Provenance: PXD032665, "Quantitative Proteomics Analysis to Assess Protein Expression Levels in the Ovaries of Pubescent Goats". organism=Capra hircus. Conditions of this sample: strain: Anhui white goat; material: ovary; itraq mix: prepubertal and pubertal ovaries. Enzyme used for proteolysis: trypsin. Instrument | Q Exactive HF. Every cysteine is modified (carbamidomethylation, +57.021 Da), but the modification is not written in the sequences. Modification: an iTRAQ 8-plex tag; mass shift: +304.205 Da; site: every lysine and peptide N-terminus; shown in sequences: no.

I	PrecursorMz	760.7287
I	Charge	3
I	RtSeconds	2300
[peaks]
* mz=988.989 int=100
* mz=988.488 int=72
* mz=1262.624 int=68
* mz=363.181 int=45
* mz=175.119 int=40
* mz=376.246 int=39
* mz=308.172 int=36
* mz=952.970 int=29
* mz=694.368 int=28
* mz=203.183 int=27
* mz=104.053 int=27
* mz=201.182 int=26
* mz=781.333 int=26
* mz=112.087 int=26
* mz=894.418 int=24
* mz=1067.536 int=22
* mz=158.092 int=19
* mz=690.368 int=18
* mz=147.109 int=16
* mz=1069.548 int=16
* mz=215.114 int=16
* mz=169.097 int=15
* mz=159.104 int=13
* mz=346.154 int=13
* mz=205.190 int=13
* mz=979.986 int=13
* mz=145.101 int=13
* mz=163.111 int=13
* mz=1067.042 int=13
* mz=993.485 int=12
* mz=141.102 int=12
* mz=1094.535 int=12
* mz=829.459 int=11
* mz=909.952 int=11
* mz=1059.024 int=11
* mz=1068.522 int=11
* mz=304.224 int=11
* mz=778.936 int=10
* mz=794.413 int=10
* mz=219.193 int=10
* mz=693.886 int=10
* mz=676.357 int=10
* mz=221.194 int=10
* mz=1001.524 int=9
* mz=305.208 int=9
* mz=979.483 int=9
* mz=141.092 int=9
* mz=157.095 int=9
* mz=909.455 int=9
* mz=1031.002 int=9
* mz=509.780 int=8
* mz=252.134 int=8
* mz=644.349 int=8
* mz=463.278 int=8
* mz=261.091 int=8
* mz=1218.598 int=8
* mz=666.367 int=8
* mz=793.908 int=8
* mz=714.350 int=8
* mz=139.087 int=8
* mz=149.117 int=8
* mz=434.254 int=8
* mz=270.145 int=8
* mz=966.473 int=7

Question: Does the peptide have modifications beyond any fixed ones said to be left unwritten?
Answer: Nope.

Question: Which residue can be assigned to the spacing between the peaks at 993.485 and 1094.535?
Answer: The peaks are 101.050 apart, matching threonine (T) with residue mass 101.048.

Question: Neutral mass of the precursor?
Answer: First m/z − 1.00728, then × 3: 2279.164 Da.

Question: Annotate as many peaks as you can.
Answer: 175.119 [y1+]; 363.181 [y3+]; 781.333 [y7+]; 894.418 [y8+]; 993.485 [y9+]; 1094.535 [y10+]; 1262.624 [y12+]; 793.908 [y15++]; 909.455 [y18++]; 952.970 [y19++]; 376.246 [b1+]; 463.278 [b2+]; 694.368 [b5+]; 509.780 [b8++]; 644.349 [b11++]; 693.886 [b12++]; 778.936 [b14++]; 829.459 [b15++]; 158.092 [y1-NH3+]; 215.114 [y2-NH3+]; 346.154 [y3-NH3+]; 676.357 [b5-H2O+]; 1001.524 [b8-NH3+]; 141.102 [internal PA-CO]; 169.097 [internal PA]; 252.134 [internal PAT-H2O]; 261.091 [internal ME]; 270.145 [internal PAT]; 104.053 [immonium M]; 112.087 [immonium R-NH3]; 794.413 [y15++ isotope]; 909.952 [y18++ isotope]

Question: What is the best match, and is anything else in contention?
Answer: ASSGSPARPATVLGTMEMGR
Est. probability: 99%
Close rivals: none close